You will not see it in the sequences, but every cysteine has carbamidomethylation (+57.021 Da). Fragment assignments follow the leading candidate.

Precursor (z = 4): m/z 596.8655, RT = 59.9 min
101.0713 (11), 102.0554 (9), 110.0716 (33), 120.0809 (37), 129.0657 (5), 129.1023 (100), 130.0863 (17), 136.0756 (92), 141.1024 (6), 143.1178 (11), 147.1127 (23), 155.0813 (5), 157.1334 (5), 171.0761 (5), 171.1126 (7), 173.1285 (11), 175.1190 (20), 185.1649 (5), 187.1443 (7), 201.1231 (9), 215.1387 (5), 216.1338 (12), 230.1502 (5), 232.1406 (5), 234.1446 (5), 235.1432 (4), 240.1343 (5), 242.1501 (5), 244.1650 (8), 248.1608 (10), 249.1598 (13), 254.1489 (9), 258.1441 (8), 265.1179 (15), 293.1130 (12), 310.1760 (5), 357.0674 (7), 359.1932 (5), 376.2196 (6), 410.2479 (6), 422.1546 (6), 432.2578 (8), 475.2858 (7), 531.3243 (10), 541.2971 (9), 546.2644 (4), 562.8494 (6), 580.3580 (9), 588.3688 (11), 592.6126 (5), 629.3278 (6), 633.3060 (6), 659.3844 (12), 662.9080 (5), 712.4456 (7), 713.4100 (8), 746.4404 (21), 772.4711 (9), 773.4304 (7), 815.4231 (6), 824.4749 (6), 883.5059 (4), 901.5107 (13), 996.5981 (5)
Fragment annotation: 147.1127 y1, 248.1608 y2, 376.2196 y3, 475.2858 y4, 588.3688 y5, 746.4404 y7, 713.4100 b6, 883.5059 b8, 996.5981 b9, 562.8494 b10^2, 662.9080 b12^2, 712.4456 b13^2, 129.1023 y1-H2O, 130.0863 y1-NH3, 230.1502 y2-H2O, 359.1932 y3-NH3, 592.6126 precursor-NH3^4, 101.0713 imm Q
Putative IDs: {"NNSRIKLGLKSLVSKGTLVQTK": "low, 50%", "NNSRIKLGIKSLVSKGTLVQTK": "low, 50%"}
I/L variants: identical fragment masses.

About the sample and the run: This sample is of Homo sapiens origin. Experimental condition: material: peripheral blood mononuclear cells; treatment: untreated control; extract: nuclear proteins; method: Q Exactive LC-MS/MS. Cleaved with trypsin. These are HCD spectra.